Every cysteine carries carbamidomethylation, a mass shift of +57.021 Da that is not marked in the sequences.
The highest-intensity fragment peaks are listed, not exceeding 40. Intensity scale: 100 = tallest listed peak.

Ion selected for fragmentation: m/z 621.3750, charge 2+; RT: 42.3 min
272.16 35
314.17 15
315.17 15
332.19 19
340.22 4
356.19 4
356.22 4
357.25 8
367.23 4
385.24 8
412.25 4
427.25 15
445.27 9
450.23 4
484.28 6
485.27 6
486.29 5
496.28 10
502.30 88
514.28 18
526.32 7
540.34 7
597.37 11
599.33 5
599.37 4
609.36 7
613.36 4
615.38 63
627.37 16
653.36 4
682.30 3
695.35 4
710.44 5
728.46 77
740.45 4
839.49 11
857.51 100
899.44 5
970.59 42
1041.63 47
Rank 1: SLALELLGLQGK (0.99)
Molecular formula: C56H100N14O17
Calculated monoisotopic mass: 1240.7391 Da
Share of listed intensity explained: 89%
Bonds covered: 8 of 11
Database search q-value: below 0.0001
Precursor neutral mass: 1240.735 Da
Ion assignments:
272.16 → b3
314.17 → internal-ALE
315.17 → y3-17
332.19 → y3
356.19 → internal-GLQG
356.22 → internal-LEL
367.23 → b4-18
385.24 → b4
427.25 → internal-LALE
445.27 → y4
485.27 → y5-17
486.29 → a5
496.28 → b5-18
502.30 → y5
514.28 → b5
599.37 → a6
609.36 → b6-18
615.38 → y6
627.37 → b6
728.46 → y7
740.45 → b7
839.49 → y8-18
857.51 → y8
970.59 → y9
1041.63 → y10

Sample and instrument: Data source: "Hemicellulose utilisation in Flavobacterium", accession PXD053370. The sample was taken from Flavobacterium sp. F52. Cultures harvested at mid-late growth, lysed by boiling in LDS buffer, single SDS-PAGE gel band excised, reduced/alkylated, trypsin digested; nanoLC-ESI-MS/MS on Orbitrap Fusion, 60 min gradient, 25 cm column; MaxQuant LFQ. Recorded for this sample: strain: DSM2064 (UW101); material: whole cells; medium: minimal A medium with glucose. Protease for the digest: trypsin. Instrument for these spectra: Orbitrap Fusion.